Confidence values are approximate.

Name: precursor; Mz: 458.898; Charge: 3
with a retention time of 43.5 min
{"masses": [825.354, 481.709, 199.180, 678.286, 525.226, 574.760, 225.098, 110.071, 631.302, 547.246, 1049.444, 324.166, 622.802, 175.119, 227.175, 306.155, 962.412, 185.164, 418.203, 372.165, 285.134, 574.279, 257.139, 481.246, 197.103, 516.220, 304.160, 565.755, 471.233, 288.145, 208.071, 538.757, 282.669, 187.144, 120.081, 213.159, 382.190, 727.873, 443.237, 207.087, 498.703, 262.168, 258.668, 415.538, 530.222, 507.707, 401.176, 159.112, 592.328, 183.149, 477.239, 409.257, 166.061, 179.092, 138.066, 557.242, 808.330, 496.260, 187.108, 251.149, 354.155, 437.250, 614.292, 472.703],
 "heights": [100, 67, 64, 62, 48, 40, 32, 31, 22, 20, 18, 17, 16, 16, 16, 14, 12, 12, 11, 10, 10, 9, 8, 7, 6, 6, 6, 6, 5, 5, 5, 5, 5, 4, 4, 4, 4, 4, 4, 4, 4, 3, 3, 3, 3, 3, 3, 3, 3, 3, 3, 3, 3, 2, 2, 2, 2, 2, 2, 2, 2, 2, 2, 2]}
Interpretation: LLVSHFMENER (confidence 99%)
Modified residues: none; Chemical formula: C60H95N17O18S; Monoisotopic mass: 1373.6762 Da; Explained intensity: 86%; Bonds covered: 10 of 10; Protein's organism: Homo sapiens
Marked peaks: 825.354 [y6] | 481.709 [y7++] | 199.180 [a2] | 678.286 [y5] | 525.226 [y8++] | 574.760 [y9++] | 225.098 [int(SH)] | 110.071 [imm. H] | 631.302 [y10++] | 547.246 [y4] | 1049.444 [y8] | 324.166 [int(VSH)] | 175.119 [y1] | 227.175 [b2] | 306.155 [int(VSH-H2O)] | 962.412 [y7] | 185.164 [int(LV-CO)] | 418.203 [y3] | 372.165 [int(SHF)] | 285.134 [int(HF)] | 257.139 [int(HF-CO)] | 197.103 [int(SH-CO)] | 516.220 [y8-H2O++] | 304.160 [y2] | 565.755 [y9-H2O++] | 471.233 [int(VSHF)] | 120.081 [imm. F] | 213.159 [int(LV)] | 207.087 [int(SH-H2O)] | 530.222 [y4-NH3] | 401.176 [y3-NH3] | 159.112 [int(VS-CO)] | 808.330 [y6-NH3] | 187.108 [int(VS)] | 354.155 [int(SHF-H2O)] | 437.250 [int(LVSH)] | 472.703 [y7-H2O++]

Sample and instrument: Material from Homo sapiens was analysed. The peptide ions were fragmented by HCD.